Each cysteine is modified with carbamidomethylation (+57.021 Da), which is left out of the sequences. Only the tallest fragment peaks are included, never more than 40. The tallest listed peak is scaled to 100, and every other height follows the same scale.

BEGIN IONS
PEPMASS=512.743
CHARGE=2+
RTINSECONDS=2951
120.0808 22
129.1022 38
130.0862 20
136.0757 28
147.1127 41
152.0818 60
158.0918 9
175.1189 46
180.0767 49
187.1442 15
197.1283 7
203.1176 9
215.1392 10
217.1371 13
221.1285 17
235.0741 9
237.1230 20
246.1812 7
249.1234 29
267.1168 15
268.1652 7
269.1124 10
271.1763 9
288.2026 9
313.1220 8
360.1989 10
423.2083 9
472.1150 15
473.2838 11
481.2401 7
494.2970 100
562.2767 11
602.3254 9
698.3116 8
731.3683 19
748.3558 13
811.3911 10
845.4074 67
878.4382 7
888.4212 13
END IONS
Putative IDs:
1) (ac)-HPWVCQR [90%]
Calculated monoisotopic mass: 1023.4709 Da
Share of listed intensity explained: 32%
Bond coverage: 4 of 6
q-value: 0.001
Interpreted peaks: [(152.08, "a1"), (158.09, "y1-NH3"), (175.12, "y1"), (180.08, "b1"), (423.21, "y6++"), (562.28, "b4"), (748.36, "y5"), (845.41, "y6")]

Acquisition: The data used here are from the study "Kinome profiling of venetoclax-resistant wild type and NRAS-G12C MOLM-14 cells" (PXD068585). The biological material was derived from Homo sapiens. Enzyme used for proteolysis: trypsin. Instrument: Q Exactive HF, HCD.